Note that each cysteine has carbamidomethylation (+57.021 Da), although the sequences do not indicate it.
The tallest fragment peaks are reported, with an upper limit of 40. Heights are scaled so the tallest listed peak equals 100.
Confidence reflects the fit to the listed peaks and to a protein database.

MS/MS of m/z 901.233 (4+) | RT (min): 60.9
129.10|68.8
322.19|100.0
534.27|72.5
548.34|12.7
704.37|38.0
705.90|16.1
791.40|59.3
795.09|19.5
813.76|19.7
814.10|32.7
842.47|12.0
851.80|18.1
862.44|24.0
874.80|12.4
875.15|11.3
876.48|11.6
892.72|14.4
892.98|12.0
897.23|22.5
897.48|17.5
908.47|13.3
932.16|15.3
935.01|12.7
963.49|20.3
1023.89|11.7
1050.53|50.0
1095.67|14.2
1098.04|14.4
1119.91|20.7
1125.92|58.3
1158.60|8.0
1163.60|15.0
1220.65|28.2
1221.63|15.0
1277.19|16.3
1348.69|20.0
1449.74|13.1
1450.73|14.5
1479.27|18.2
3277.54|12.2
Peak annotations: 322.19 [y2 +FR], 534.27 [y4 +PD], 704.37 [y6 +GI], 791.40 [y7 +S], 862.44 [y8 +A], 963.49 [y9 +T], 1050.53 [y10 +S], 1163.60 [y11 +I], 1220.65 [y12 +G], 1348.69 [y14 +GA], 1449.74 [y15 +T], 1158.60 [y32+++], 1095.67 [b9], 548.34 [b9++], 935.01 [b16++], 813.76 [b22+++], 908.47 [y18-NH3++], 876.48 [b15-H2O++], 814.10 [b22+++ isotope], 1450.73 [y15 isotope]
Best candidate: KVWELARLVWQSSSVVFHTGAGISTASGIPDFR
Probability correct: 0.90
Next best: none
Mods: none
Molecular formula: C165H253N45O46
Calculated mass: 3600.8841 Da
Explained intensity: 59%
Bonds covered: 14 of 32
From protein: NAD-dependent protein deacylase sirtuin-6 (SIRT6, Q8N6T7)
Location: 33-65
Taxon: Homo sapiens
Precursor neutral mass: 3600.903 Da
Residues whose order the peaks leave open: V2-V9, W10-V16, F17-H18, G20-A21, G28-I29, P30-D31, F32-R33

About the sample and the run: Sample source (organism): Homo sapiens. Digest: trypsin. The technique used to fragment the peptides was HCD.